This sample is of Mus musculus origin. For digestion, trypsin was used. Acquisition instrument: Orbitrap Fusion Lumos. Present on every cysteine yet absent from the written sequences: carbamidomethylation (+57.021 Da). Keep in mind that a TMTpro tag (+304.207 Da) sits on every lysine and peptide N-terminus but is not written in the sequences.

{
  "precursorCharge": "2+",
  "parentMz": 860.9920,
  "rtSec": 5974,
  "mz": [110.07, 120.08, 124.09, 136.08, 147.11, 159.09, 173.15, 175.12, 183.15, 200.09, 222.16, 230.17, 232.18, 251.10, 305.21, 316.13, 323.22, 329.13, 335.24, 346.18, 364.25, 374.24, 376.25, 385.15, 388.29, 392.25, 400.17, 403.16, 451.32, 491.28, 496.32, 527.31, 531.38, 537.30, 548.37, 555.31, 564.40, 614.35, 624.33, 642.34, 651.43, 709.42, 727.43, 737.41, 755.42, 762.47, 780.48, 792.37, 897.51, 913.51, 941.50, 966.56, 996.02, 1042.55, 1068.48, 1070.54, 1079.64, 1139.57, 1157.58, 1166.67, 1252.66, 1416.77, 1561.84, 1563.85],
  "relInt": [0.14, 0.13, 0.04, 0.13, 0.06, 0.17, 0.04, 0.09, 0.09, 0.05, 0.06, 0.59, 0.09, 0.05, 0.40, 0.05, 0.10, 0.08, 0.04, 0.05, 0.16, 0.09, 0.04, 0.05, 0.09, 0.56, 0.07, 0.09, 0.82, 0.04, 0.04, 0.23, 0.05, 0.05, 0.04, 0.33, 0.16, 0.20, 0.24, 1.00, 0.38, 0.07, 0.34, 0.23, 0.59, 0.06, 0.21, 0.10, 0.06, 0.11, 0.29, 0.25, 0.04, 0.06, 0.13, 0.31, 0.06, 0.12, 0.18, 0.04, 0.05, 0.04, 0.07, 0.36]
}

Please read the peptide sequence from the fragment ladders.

The precursor at m/z 860.9920, charge 2+, has a neutral mass of 1719.969 Da.

Series: y; read from: C-terminus; start: water plus a proton (19.018):
y1 451.32: +432.30 = K(+304.21)
y2 564.40: +113.08 = L/I
y3 651.43: +87.03 = S
y4 780.48: +129.05 = E
y5 966.56: +186.08 = W
y6 1079.64: +113.08 = L/I
y7 1166.67: +87.03 = S
Subtract the last y ion from the whole peptide (MH+): 554.31 = a gap that fits S + Y, after taking off the terminal +304.21 (order open)

b ions, from the N-terminus, starting at a proton (1.007):
b1 392.25: +391.24 = S with the terminal +304.21
b2 555.31: +163.06 = Y
b3 642.34: +87.03 = S
b4 755.42: +113.08 = L/I
b5 941.50: +186.08 = W
b6 1070.54: +129.04 = E
b7 1157.58: +87.04 = S
End of the b ladder to MH+ - H2O: 545.39 = a gap that fits K(+304.21) + L/I (order open)

The sequence assigned to this spectrum is SYSIWESIK, and its computed mass is 1719.969 Da. The mass differences alone cannot distinguish L from I.

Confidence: firm, 99%
Ion assignments: {"y1": 451.32, "y2": 564.40, "y3": 651.43, "y4": 780.48, "y5": 966.56, "y6": 1079.64, "y7": 1166.67, "b1": 392.25, "b2": 555.31, "b3": 642.34, "b4": 755.42, "b5": 941.50, "b6": 1070.54, "b7": 1157.58, "y4-H2O": 762.47, "b2-H2O": 537.30, "b3-H2O": 624.33, "b4-H2O": 737.41, "b7-H2O": 1139.57, "b8-H2O": 1252.66, "a1": 364.25, "a2": 527.31, "a3": 614.35, "a4": 727.43, "a5": 913.51, "a6": 1042.55, "int. YS": 251.10, "int. WE": 316.13, "int. WES-H2O": 385.15, "int. WES": 403.16, "imm Y": 136.08, "imm W": 159.09, "intact tag": 305.21}